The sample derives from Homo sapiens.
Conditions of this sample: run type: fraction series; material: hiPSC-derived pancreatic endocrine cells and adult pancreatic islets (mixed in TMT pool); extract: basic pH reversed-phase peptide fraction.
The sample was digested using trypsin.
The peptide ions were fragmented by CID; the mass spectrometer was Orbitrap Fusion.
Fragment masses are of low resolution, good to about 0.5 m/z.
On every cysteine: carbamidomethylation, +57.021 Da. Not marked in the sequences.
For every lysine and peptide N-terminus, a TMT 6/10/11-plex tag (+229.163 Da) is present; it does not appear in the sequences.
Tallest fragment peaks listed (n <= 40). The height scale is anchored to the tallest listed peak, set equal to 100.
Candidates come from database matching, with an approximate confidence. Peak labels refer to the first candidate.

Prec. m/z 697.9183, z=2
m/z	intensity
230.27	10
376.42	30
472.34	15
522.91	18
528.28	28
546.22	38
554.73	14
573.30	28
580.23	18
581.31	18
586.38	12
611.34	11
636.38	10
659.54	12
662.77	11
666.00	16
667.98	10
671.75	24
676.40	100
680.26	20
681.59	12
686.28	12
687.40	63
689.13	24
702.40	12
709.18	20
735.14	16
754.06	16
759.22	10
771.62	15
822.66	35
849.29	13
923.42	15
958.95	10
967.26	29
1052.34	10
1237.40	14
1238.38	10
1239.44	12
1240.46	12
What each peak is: 376.42 is y1, 528.28 is y3-H2O, 546.22 is y3, 573.30 is b3, 659.54 is y4, 689.13 is precursor-H2O(2+), 822.66 is y5, 849.29 is b5
Call: DIDYLIGK
ID confidence: very low, 35%
Also possible: nothing close
Precursor neutral mass: 1393.822 Da